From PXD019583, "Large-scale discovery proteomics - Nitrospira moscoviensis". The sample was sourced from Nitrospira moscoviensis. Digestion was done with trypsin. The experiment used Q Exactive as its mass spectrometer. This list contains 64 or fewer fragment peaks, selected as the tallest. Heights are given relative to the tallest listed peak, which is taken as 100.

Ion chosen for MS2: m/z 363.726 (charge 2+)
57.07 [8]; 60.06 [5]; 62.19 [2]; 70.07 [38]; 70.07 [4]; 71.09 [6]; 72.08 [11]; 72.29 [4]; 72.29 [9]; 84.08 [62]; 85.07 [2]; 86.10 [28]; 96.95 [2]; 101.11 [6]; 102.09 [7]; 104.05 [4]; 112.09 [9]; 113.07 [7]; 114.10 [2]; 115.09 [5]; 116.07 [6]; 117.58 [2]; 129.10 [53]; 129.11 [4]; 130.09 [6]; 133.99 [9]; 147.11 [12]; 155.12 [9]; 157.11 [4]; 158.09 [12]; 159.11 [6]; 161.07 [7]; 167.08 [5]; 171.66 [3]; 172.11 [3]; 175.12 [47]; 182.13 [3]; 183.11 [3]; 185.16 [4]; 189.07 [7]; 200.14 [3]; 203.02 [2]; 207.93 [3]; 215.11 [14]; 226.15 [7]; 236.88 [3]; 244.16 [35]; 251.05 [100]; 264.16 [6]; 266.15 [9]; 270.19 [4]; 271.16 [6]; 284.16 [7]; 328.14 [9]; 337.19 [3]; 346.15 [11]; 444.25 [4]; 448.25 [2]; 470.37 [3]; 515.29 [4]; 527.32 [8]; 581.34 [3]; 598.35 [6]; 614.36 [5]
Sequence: KAPSVPK
Confidence: 95%
Modified residues: none | Elemental formula: C33H59N9O9 | Monoisotopic mass: 725.4436 Da | Intensity explained: 40% | Bonds covered: 4 of 6 | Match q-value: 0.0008 | From protein: GMP synthase [glutamine-hydrolyzing] (guaA, A0A0K2GB03) | Order not shown by the fragments: P3-V5
Explained peaks:
57.07 [8] ?; 60.06 [5] ?; 62.19 [2] ?; 70.07 [38] imm P; 70.07 [4] ?; 71.09 [6] ?; 72.08 [11] imm V; 72.29 [4] ?; 72.29 [9] ?; 84.08 [62] imm K-NH3; 85.07 [2] ?; 86.10 [28] ?; 96.95 [2] ?; 101.11 [6] a1; 102.09 [7] ?; 104.05 [4] ?; 112.09 [9] ?; 113.07 [7] ?; 114.10 [2] ?; 115.09 [5] ?; 116.07 [6] ?; 117.58 [2] ?; 129.10 [53] y1-H2O; 129.11 [4] ?; 130.09 [6] y1-NH3; 133.99 [9] ?; 147.11 [12] y1; 155.12 [9] ?; 157.11 [4] ?; 158.09 [12] ?; 159.11 [6] ?; 161.07 [7] ?; 167.08 [5] ?; 171.66 [3] ?; 172.11 [3] ?; 175.12 [47] ?; 182.13 [3] b2-H2O; 183.11 [3] b2-NH3; 185.16 [4] ?; 189.07 [7] ?; 200.14 [3] b2; 203.02 [2] ?; 207.93 [3] ?; 215.11 [14] ?; 226.15 [7] y2-H2O; 236.88 [3] ?; 244.16 [35] y2; 251.05 [100] ?; 264.16 [6] y5++; 266.15 [9] int. PSV-H2O; 270.19 [4] ?; 271.16 [6] ?; 284.16 [7] int. PSV; 328.14 [9] ?; 337.19 [3] ?; 346.15 [11] ?; 444.25 [4] ?; 448.25 [2] ?; 470.37 [3] ?; 515.29 [4] ?; 527.32 [8] y5; 581.34 [3] ?; 598.35 [6] y6; 614.36 [5] ?